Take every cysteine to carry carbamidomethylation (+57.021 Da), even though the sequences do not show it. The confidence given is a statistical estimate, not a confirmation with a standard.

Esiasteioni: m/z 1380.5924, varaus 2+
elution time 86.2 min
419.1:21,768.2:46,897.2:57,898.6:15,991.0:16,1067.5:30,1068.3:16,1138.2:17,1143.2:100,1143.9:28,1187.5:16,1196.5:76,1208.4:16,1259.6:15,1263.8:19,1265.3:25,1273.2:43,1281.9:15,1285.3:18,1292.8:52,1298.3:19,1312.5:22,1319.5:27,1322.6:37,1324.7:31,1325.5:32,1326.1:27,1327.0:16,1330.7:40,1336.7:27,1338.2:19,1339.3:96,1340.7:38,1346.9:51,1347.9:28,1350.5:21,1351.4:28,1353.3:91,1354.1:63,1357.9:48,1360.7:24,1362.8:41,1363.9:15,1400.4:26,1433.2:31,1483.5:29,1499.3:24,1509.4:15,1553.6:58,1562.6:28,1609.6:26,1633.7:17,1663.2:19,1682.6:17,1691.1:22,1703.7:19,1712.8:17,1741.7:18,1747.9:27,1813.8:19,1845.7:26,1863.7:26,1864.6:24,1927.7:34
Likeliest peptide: TESSAPIFNMEDIEEGIEGYEDER
Certainty: firm
Modified residues: none
Chemical formula: C116H174N28O48S
Matched intensity: 32%
Bonds covered: 12 of 23
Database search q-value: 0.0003
Annotation: 1143.2 [y19 2+], 1196.5 [y10], 1553.6 [y13], 897.2 [y7], 768.2 [y6], 1322.6 [b12], 1927.7 [y16], 1325.5 [y11], 1067.5 [y9], 1863.7 [b17], 1845.7 [b17-H2O], 1864.6 [b17 13C], 419.1 [y3], 1813.8 [y15], 1682.6 [y14], 1068.3 [y9 13C], 898.6 [y15-H2O 2+]

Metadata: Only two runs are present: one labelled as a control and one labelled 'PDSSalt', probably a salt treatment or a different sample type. Protease: trypsin. Fragmentation was carried out by CID. Fragment tolerance: 0.5 m/z.